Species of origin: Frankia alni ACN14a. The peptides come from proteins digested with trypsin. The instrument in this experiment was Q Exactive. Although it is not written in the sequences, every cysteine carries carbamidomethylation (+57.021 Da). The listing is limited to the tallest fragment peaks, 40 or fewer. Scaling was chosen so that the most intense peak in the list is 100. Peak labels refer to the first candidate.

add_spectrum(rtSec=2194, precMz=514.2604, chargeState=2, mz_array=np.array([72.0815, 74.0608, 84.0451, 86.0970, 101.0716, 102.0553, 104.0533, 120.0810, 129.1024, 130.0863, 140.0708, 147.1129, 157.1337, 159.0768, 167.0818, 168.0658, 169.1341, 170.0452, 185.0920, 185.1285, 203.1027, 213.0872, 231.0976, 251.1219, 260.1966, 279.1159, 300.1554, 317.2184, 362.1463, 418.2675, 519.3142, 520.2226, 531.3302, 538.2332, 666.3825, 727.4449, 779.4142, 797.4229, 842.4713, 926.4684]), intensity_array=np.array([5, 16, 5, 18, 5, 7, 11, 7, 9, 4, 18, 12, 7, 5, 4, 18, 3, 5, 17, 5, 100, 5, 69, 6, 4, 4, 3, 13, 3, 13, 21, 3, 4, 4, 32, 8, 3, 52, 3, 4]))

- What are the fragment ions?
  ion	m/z
y(1)	147.1129
y(2)	260.1966
y(3)	317.2184
y(4)	418.2675
y(5)	519.3142
y(6)	666.3825
y(7)	797.4229
y(8)	926.4684
b(2)	231.0976
y(1)-H2O	129.1024
y(1)-NH3	130.0863
y(7)-H2O	779.4142
b(2)-H2O	213.0872
a(1)	74.0608
a(2)	203.1027
internal TG	159.0768
internal MF-CO	251.1219
internal MF	279.1159
Imm-E-H2O	84.0451
Imm-L/I	86.0970
Imm-E	102.0553
Imm-M	104.0533
Imm-F	120.0810

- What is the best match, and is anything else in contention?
  TEMFTTGIK
Confidence in the match: firm, 99%
Next best: none close